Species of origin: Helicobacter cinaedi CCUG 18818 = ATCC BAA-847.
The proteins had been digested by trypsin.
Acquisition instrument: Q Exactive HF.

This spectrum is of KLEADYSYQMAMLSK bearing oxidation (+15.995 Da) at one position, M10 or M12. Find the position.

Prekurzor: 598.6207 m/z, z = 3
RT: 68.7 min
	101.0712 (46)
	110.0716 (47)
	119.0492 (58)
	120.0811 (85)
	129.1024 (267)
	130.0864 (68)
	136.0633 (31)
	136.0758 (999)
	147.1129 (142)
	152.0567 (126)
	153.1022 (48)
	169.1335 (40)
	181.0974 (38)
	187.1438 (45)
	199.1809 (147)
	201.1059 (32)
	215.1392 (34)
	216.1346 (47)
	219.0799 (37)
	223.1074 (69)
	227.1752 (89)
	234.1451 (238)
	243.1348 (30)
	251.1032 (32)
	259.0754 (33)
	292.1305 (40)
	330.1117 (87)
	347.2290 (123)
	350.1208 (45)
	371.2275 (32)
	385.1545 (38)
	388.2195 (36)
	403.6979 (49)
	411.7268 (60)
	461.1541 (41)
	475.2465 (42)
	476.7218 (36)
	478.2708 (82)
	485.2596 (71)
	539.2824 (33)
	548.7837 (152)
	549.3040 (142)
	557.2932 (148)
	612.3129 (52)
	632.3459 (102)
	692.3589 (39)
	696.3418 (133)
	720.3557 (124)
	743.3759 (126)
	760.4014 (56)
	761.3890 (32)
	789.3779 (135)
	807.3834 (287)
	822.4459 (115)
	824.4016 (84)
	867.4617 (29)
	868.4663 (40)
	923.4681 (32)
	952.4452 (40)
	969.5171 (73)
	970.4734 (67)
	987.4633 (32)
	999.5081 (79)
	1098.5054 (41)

The site is M10: KLEADYSYQM[Oxidation]AMLSK. The ion evidence from y4 at 478.2708 and y5 at 549.3040 matches a modified M10 and not a modification on M12.

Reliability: 99%
Peak identities:
m/z 101.07: imm. Q
m/z 129.10: y1-H2O
m/z 130.09: y1-NH3
m/z 136.08: imm. Y
m/z 147.11: y1
m/z 215.14: int LE-CO
m/z 216.13: y2-H2O
m/z 219.08: int M[Oxidation]A
m/z 223.11: int YS-CO
m/z 234.15: y2
m/z 243.13: int LE
m/z 251.10: int YS
m/z 292.13: int YQ
m/z 347.23: y3
m/z 350.12: int M[Oxidation]AM
m/z 371.23: b3
m/z 403.70: y7-H2O²⁺
m/z 476.72: b8-H2O²⁺
m/z 478.27: y4
m/z 539.28: b5-H2O
m/z 549.30: y5
m/z 557.29: b5
m/z 632.35: y6-CH4SO
m/z 692.36: a6
m/z 696.34: y6
m/z 720.36: b6
m/z 760.40: y7-CH4SO
m/z 789.38: b7-H2O
m/z 807.38: b7
m/z 824.40: y7
m/z 923.47: y8-CH4SO
m/z 952.45: b8-H2O
m/z 987.46: y8
m/z 1098.51: b9